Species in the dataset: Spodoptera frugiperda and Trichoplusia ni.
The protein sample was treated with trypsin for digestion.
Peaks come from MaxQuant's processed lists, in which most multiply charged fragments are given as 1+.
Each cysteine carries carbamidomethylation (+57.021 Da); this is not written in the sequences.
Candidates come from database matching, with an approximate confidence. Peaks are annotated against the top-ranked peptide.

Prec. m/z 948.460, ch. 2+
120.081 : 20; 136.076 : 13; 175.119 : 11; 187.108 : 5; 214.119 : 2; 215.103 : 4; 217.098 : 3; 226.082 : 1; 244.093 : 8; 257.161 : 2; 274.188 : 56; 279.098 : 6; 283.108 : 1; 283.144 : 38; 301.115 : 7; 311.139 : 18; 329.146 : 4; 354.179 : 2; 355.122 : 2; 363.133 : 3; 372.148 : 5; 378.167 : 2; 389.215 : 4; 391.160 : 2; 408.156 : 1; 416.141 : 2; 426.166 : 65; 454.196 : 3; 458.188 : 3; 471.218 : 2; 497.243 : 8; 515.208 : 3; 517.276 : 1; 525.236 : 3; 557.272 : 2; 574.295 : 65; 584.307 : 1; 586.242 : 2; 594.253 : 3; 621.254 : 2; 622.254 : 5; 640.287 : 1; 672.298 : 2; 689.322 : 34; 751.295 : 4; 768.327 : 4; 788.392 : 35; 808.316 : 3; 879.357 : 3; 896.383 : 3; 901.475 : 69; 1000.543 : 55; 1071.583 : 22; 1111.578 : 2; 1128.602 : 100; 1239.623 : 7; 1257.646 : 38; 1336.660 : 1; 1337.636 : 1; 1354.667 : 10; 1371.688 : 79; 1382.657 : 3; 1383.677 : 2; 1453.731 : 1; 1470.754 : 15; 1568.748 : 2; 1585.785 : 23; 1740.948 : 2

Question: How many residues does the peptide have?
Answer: Its length is 17 residues.

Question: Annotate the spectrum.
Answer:
m/z 120.08: F immonium
m/z 136.08: Y immonium
m/z 175.12: y1+
m/z 187.11: internal-DV-CO
m/z 214.12: internal-VN
m/z 215.10: internal-DV
m/z 226.08: internal-NE-H2O
m/z 244.09: internal-NE
m/z 257.16: y2-NH3+
m/z 274.19: y2+
m/z 279.10: internal-YD
m/z 283.14: a2+
m/z 301.12: internal-NEG
m/z 311.14: b2+
m/z 329.15: internal-DVN
m/z 378.17: internal-YDV
m/z 389.22: y3+
m/z 408.16: b3-H2O+
m/z 416.14: internal-DGQD
m/z 426.17: b3+
m/z 458.19: internal-DVNE
m/z 497.24: a4+
m/z 517.28: y4+
m/z 525.24: b4+
m/z 557.27: y5-NH3+
m/z 574.30: y5+
m/z 622.25: b5-NH3+
m/z 672.30: y6-NH3+
m/z 689.32: y6+
m/z 751.30: b6-NH3+
m/z 768.33: b6+
m/z 788.39: y7+
m/z 808.32: b7-NH3+
m/z 879.36: b8-NH3+
m/z 896.38: b8+
m/z 901.48: y8+
m/z 1000.54: y9+
m/z 1071.58: y10+
m/z 1111.58: y11-NH3+
m/z 1128.60: y11+
m/z 1257.65: y12+
m/z 1354.67: y13-NH3+
m/z 1371.69: y13+
m/z 1453.73: y14-NH3+
m/z 1470.75: y14+
m/z 1568.75: y15-NH3+
m/z 1585.79: y15+

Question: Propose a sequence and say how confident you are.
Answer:
* FYDVNEGAVLVDGQDVR | 99%

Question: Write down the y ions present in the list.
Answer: y1, y2, y3, y4, y5, y6, y7, y8, y9, y10, y11, y12, y13, y14 and y15.

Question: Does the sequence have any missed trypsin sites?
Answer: Missed sites: 0.

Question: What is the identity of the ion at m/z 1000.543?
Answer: Peak at m/z 1000.543, assigned y9+: the last 9 residues (VLVDGQDVR), charge 1+.